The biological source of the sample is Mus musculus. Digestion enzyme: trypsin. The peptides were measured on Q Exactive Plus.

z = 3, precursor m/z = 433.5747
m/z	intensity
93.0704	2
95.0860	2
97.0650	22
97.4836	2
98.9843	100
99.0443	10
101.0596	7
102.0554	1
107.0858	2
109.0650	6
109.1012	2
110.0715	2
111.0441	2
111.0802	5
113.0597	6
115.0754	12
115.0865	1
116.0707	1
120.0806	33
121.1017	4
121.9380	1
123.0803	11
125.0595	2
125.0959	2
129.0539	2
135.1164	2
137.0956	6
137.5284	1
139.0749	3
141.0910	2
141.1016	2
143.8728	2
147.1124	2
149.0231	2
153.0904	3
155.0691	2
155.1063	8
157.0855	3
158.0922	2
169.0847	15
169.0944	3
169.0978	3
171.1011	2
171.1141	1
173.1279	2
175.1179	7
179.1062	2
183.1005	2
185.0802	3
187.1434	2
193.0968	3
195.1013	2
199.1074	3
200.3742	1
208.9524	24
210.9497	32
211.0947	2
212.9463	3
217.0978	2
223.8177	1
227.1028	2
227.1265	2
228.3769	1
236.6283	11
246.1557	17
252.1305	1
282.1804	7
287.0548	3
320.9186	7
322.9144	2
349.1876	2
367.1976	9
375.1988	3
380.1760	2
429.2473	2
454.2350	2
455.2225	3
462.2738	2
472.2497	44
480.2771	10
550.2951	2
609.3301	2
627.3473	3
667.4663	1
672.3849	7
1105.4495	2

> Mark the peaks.
y1+ +R at 175.1179; y2+ +A at 246.1557; y3+ +E at 375.1988; y4+ +P at 472.2497; y4++ at 236.6283; b2+ +PT at 199.1074; b4+ +PA at 367.1976; b5+ +L at 480.2771; b6+ +F at 627.3473; y1-NH3+ at 158.0922; y4-H2O+ at 454.2350; y4-NH3+ at 455.2225; b4-H2O+ at 349.1876; b5-H2O+ at 462.2738; b6-H2O+ at 609.3301; a2+ at 171.1141; internal-PAL at 282.1804; internal-PALF at 429.2473; immonium E at 102.0554; immonium F at 120.0806

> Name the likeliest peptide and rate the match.
PTPALFSLPEAR
Confidence in the match: secure, 99%
Also possible: none close

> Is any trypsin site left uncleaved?
No, none.